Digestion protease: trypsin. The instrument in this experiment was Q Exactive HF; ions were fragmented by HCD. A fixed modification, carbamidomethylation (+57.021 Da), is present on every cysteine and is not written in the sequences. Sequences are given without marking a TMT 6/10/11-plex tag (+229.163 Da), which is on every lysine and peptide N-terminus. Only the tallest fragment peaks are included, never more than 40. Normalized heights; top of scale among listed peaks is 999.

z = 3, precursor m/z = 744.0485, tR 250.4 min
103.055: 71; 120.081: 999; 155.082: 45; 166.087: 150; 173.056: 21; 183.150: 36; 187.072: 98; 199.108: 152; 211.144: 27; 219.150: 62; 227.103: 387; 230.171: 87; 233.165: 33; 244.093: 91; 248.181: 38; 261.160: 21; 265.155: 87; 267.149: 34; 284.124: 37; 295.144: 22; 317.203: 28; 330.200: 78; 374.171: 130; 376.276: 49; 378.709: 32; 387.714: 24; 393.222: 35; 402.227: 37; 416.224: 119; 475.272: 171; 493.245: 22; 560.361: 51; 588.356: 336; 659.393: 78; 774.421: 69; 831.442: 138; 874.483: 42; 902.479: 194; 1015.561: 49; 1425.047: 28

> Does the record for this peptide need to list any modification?
No modification to report.

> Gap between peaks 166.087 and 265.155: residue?
It works out to 99.068, which fits valine (V) (residue mass 99.068).

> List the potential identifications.
STGIADGALFGPEPEFFVF
P(correct): 99%

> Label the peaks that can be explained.
120.081 → imm F
227.103 → PE internal
588.356 → b4
902.479 → b8
475.272 → b3
199.108 → PE-CO internal
166.087 → y1
831.442 → b7
374.171 → PEF internal
187.072 → AD internal
244.093 → ADG internal
230.171 → tag ion
265.155 → y2
659.393 → b5
774.421 → b6
560.361 → a4
1015.561 → b9
155.082 → GP internal
874.483 → a8
284.124 → GPE internal
267.149 → FF-CO internal
233.165 → LF-CO internal
317.203 → b1
295.144 → FF internal
261.160 → LF internal
173.056 → DG internal

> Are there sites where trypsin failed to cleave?
It has none.

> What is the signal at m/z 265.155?
That peak, m/z 265.155, is y2: the last 2 residues (VF), charge 1+.

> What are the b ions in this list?
b1, b3, b4, b5, b6, b7, b8 and b9.

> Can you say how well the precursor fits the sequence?
Against the calculated m/z of 744.0472, the error is +1.8 ppm.